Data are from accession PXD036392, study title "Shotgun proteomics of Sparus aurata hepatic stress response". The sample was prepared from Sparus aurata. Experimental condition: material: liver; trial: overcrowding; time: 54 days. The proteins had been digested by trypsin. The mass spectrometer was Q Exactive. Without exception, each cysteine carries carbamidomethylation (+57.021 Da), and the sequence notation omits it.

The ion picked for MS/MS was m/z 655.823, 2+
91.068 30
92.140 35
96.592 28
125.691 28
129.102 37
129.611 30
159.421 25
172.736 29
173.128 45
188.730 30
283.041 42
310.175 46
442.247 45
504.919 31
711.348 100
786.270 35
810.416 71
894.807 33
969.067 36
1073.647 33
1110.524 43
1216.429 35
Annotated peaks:
mz,ion
310.175,y2
711.348,y5
810.416,y6
1110.524,y9
129.102,y1-H2O
173.128,a2
Likeliest peptide: VTDNAVCLQYK
ID confidence: 90%
Competing matches: none in contention
Chemical formula: C56H91N15O19S | Explained intensity: 39% | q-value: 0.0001 | Protein match: Signal recognition particle 9 kDa protein (SRP9, A0A671TW16) | Taxon: Sparus aurata | Observed mass: 1309.631 Da